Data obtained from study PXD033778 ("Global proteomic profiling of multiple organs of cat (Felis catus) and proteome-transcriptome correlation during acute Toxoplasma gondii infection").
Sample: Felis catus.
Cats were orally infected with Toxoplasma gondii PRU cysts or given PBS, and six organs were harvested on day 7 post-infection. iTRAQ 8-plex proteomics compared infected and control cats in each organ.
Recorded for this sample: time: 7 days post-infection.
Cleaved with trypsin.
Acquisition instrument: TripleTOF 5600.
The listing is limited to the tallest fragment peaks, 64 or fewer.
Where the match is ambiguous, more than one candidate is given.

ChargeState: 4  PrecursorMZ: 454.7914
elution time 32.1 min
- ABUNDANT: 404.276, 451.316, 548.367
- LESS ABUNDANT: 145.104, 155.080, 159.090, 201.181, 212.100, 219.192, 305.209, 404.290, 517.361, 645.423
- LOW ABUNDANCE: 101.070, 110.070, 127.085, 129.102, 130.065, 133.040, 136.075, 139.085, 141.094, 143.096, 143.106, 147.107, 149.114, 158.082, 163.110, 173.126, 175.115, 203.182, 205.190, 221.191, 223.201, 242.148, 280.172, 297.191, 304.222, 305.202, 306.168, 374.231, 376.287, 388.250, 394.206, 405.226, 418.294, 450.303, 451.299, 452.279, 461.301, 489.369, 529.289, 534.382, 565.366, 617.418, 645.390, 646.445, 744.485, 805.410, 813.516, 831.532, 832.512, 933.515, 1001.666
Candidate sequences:
1. (+304.21)-VLQVSIGPGLPK(+304.21), probability 99%
Modifications: an iTRAQ 8-plex tag on the N-terminus and an iTRAQ 8-plex tag on K12
Elemental formula: C70[13C]14H146N20[15N]2O21
Monoisotopic mass: 1815.1443 Da
Precursor error: -4.3 ppm
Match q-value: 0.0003
Organism: Felis catus
Neutral mass: 1815.136 Da
Order not shown by the fragments: I6-L10
Labelled peaks: y2 = 548.37; b1 = 404.28; y1 = 451.32; b3 = 645.42; b2 = 517.36; internal GP = 155.08; tag ion = 305.21; internal GPG = 212.10; internal GP-CO = 127.09; b5-H2O = 813.52; a1 = 376.29; b4 = 744.49; a2 = 489.37; b5 = 831.53; imm Q = 101.07; a3 = 617.42; internal LQ = 242.15